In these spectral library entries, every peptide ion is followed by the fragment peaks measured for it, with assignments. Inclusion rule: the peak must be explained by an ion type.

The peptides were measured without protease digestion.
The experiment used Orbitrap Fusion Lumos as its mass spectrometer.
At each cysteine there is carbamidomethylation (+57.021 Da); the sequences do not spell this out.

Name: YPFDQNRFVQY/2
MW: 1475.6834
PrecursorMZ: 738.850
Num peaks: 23
120.081 10 imm. F
136.075 32 imm. Y
182.080 7 y1
233.127 14 a2
261.122 17 b2
292.128 20 y2-H2O
293.112 16 y2-NH3
310.138 10 y2
523.217 5 b4
712.374 5 y5
826.421 9 y6
921.419 6 b7
954.475 26 y7
1068.483 22 b8
1069.500 58 y8
1139.558 28 a9
1150.525 5 b9-NH3
1167.552 56 b9
1199.545 7 y9-NH3
1216.569 100 y9
1296.603 13 y10-NH3
1313.622 94 y10
1476.684 62 parent
Chance of being right: 99%